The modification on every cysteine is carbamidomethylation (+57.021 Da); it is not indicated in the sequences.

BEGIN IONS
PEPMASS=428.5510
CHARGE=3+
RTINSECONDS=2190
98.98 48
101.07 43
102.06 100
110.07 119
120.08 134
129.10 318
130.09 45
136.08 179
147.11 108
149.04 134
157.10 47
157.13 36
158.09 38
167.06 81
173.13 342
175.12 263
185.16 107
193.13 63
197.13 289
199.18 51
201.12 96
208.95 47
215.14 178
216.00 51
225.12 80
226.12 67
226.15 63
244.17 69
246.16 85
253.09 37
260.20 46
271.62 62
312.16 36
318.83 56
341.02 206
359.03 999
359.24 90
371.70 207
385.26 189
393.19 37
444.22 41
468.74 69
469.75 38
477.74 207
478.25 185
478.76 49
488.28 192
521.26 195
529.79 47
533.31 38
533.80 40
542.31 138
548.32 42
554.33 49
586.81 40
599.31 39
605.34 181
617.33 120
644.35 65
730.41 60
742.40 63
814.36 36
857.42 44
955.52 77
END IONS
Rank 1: ELSPDHGYPIR - 99%
Modified residues: none
Calculated mass: 1282.6306 Da
Mass error: +0.4 ppm
Explained intensity: 32%
Bonds covered: 8 of 10
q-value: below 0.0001
Protein: NAD(P)H-Nitrate reductase (Nia, D8LQI2)
Protein positions: 234-244
Stretches of unproven order: E1-L2, P9-I10
Fragment annotation: [(175.12, "y1"), (371.70, "y6^2"), (477.74, "y8^2"), (521.26, "y9^2"), (385.26, "y3"), (605.34, "y5"), (136.08, "Y immonium"), (215.14, "a2"), (110.07, "H immonium"), (102.06, "a1"), (225.12, "b2-H2O"), (468.74, "y8-H2O^2"), (193.13, "y3^2"), (742.40, "y6"), (318.83, "y8^3"), (857.42, "y7"), (548.32, "y4"), (158.09, "y1-NH3"), (312.16, "b3-H2O")]

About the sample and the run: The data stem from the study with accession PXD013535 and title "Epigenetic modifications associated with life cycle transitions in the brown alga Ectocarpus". The biological source of the sample is Ectocarpus siliculosus. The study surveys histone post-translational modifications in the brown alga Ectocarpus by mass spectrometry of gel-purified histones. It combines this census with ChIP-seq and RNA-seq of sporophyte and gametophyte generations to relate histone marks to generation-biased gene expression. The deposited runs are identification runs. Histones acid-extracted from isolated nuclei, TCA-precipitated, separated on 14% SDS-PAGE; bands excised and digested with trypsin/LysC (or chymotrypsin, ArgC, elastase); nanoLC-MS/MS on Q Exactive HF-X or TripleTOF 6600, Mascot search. The sample: strain: Ec32; material: histones from isolated nuclei; extract: acid-extracted histones, SDS-PAGE gel band, protease digest. Cleaved with trypsin. Tandem mass spectra were obtained on Q Exactive HF-X by means of HCD fragmentation.